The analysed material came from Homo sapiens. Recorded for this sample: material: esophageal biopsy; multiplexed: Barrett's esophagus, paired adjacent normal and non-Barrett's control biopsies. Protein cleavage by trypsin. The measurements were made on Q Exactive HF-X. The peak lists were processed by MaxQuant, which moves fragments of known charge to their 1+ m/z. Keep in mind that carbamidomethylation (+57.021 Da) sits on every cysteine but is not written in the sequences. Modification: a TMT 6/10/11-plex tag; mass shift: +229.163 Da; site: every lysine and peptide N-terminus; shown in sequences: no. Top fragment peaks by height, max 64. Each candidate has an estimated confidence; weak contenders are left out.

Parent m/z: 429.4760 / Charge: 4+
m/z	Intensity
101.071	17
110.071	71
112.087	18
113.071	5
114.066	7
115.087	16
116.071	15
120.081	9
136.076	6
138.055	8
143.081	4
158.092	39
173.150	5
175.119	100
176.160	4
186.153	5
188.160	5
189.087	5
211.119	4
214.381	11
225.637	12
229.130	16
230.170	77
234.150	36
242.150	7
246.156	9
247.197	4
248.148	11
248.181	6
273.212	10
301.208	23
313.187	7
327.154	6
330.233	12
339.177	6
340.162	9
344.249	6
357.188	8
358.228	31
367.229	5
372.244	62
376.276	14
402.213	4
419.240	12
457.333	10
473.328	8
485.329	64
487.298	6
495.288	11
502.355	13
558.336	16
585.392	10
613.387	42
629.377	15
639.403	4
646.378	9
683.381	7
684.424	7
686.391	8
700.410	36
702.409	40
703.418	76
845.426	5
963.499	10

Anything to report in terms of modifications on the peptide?
The answer is no.

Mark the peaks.
- y_1, 175.119
- y_3, 419.240
- y_5, 646.378
- y_8, 963.499
- b_1, 358.228
- b_2, 495.288
- b_2++, 248.148
- y_1-NH3, 158.092
- y_3-NH3, 402.213
- y_7-NH3, 845.426
- a_1, 330.233
- internal EAR-H2O, 339.177
- internal EAR, 357.188
- immonium Q, 101.071
- immonium H, 110.071
- immonium R-NH3, 112.087
- immonium F, 120.081
- intact tag, 230.170

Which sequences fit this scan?
QHAADTSEARPFR
Match confidence: 0.99

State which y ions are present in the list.
y1, y3, y5 and y8.

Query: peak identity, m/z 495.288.
m/z: 495.288 | Ion: b_2 | Description: the first 2 residues (QH), charge 1+

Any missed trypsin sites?
The peptide contains none.